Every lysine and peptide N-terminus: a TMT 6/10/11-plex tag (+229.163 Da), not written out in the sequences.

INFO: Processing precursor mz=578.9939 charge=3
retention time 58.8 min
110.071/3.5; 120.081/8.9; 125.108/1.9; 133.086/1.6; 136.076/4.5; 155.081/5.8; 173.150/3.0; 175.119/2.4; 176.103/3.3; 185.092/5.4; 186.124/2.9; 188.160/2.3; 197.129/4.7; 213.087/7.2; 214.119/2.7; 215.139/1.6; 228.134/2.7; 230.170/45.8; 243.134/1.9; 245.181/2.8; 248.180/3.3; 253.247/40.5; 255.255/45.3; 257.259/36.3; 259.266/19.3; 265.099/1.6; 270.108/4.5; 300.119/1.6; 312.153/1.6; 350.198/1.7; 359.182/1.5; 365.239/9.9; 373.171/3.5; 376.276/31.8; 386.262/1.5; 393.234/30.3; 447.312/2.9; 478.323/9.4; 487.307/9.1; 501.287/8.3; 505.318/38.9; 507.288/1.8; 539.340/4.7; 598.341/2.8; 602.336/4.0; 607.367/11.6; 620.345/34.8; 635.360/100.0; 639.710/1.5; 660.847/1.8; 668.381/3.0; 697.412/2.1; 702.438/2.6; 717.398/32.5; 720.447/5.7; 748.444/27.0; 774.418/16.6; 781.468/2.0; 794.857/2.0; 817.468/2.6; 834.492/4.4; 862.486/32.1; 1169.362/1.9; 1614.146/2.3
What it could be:
  YIEINVGPDEK 0.99
PTMs: only the fixed ones; Elemental formula: C73[13C]8H129N15[15N]2O24; Theoretical neutral mass: 1733.9605 Da; Bonds covered: 9 of 10; Residues whose order the peaks leave open: I2-E3
Assignments:
376.276 → y(1)
505.318 → y(2)
620.345 → y(3)
717.398 → y(4)
774.418 → y(5)
393.234 → b(1)
635.360 → b(3)
748.444 → b(4)
862.486 → b(5)
487.307 → y(2)-H2O
602.336 → y(3)-H2O
350.198 → y(4)-H2O(2+)
365.239 → a(1)
478.323 → a(2)
607.367 → a(3)
720.447 → a(4)
834.492 → a(5)
155.081 → internal GP
185.092 → internal PD-CO
186.124 → internal NV-CO
213.087 → internal PD
214.119 → internal NV
215.139 → internal IE-CO
228.134 → internal IN
243.134 → internal IE
270.108 → internal GPD
136.076 → immonium Y
230.170 → whole tag

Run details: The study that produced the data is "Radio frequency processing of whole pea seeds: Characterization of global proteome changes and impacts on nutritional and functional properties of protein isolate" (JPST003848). Source organism: Lathyrus oleraceus subsp. oleraceus. enzyme=trypsin. The peptides were measured on Q Exactive.